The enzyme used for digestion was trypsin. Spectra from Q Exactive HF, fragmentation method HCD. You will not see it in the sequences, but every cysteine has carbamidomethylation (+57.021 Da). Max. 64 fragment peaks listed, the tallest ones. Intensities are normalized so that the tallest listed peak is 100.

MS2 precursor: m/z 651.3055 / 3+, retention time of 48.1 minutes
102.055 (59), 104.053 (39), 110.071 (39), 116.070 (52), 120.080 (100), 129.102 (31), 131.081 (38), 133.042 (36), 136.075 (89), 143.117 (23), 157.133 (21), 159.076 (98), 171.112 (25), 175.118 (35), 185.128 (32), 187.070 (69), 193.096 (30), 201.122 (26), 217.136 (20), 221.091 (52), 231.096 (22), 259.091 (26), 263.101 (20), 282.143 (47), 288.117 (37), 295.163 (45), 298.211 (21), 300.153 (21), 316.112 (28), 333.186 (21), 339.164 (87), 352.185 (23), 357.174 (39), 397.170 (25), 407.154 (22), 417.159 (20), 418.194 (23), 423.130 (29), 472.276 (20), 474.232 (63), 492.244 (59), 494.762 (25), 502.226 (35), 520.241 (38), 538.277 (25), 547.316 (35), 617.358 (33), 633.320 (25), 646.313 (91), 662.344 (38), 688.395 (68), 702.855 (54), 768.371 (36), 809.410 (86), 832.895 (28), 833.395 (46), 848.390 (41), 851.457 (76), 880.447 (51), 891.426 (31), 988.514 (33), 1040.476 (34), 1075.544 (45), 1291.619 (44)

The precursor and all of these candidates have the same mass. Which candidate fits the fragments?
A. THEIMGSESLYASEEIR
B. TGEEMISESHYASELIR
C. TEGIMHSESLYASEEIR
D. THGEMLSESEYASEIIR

B = TGEEMISESHYASELIR. Ion types: b and y; matched: 2 for A, 16 for B, 5 for C and 4 for D.

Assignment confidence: confident
Peak identities: 102.055 -> imm E, 104.053 -> imm M, 110.071 -> imm H, 131.081 -> a2, 136.075 -> imm Y, 159.076 -> b2, 175.118 -> y1, 288.117 -> b3, 316.112 -> int. GEE, 417.159 -> b4, 494.762 -> y8²⁺, 538.277 -> y9²⁺, 617.358 -> y5, 646.313 -> y11²⁺, 688.395 -> y6, 702.855 -> y12²⁺, 768.371 -> y13²⁺, 832.895 -> y14²⁺, 833.395 -> y14²⁺ M+1, 851.457 -> y7, 988.514 -> y8, 1075.544 -> y9, 1291.619 -> y11